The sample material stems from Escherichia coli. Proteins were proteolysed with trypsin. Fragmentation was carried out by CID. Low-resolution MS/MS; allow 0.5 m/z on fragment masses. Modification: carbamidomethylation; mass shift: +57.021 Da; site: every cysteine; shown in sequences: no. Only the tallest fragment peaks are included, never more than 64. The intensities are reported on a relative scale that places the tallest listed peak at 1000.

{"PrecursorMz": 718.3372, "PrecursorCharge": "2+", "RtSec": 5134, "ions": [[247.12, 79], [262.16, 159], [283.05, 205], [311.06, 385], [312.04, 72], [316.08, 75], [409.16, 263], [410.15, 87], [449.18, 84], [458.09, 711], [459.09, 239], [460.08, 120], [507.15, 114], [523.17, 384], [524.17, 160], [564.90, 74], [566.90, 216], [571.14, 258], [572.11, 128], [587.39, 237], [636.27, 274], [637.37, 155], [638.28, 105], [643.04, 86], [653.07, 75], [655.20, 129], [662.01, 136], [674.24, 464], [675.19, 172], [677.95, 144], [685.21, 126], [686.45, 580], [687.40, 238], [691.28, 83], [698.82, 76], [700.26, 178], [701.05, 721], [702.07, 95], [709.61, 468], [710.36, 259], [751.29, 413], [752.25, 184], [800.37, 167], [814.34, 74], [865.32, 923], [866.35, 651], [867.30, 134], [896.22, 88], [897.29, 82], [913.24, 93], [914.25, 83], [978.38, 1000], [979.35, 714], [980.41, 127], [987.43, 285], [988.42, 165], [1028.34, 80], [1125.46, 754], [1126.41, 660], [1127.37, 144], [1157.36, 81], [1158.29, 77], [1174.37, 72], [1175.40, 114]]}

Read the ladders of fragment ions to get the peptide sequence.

The precursor, m/z 718.3372 with charge state 2+, has neutral mass 1434.660 Da.

For the y series, read from the C-terminus and start from water plus a proton (19.018):
y2 262.16: +243.14 = possibly D + K/Q, or E + N, or G + W, or R + S (order not shown)
y3 409.16: +147.00 = F
y4 523.17: +114.01 = N
y5 636.27: +113.10 = L/I
y6 751.29: +115.02 = D
y7 865.32: +114.03 = N
y8 978.38: +113.06 = L/I
y9 1125.46: +147.08 = F
Intact peptide (MH+) less the final y ion: 310.21 = possibly F + Y, or M(+15.99) + Y (order not shown)

In the b series, reading runs from the N-terminus and begins at a proton (1.007):
b2 311.06: +310.05 = possibly F + Y, or M(+15.99) + Y (order not shown)
b3 458.09: +147.03 = F
b4 571.14: +113.05 = L/I
b5 685.21: +114.07 = N
b6 800.37: +115.16 = D
b7 913.24: +112.87 = L/I
b9 1174.37: +261.13 = possibly C(+57.02) + T, or F + N, or M(+15.99) + N (order not shown)
Remainder from the last b ion to MH+ minus water: 243.29 = possibly D + K/Q, or E + N, or G + W, or R + S (order not shown)

Partial sequence: (310.05 Da)FLNDLNF(243.14 Da). I and L are not distinguished.

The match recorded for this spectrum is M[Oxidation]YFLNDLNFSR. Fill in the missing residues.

Gap 310.05 -> M[Oxidation]Y (310.099)
Gap 243.14 -> SR (243.133)
Whole peptide: calculated 1434.660 Da, measured 1434.660.

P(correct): 0.99
Matched peaks: 262.16 is y2; 283.05 is a2; 311.06 is b2; 409.16 is y3; 410.15 is y3 iso1; 458.09 is b3; 459.09 is b3 iso1; 523.17 is y4; 524.17 is y4 iso1; 571.14 is b4; 572.11 is b4 iso1; 636.27 is y5; 685.21 is b5; 709.61 is precursor-H2O++; 751.29 is y6; 752.25 is y6 iso1; 800.37 is b6; 865.32 is y7; 866.35 is y7 iso1; 896.22 is b7-NH3; 913.24 is b7; 978.38 is y8; 979.35 is y8 iso1; 1125.46 is y9; 1126.41 is y9 iso1; 1157.36 is b9-NH3; 1174.37 is b9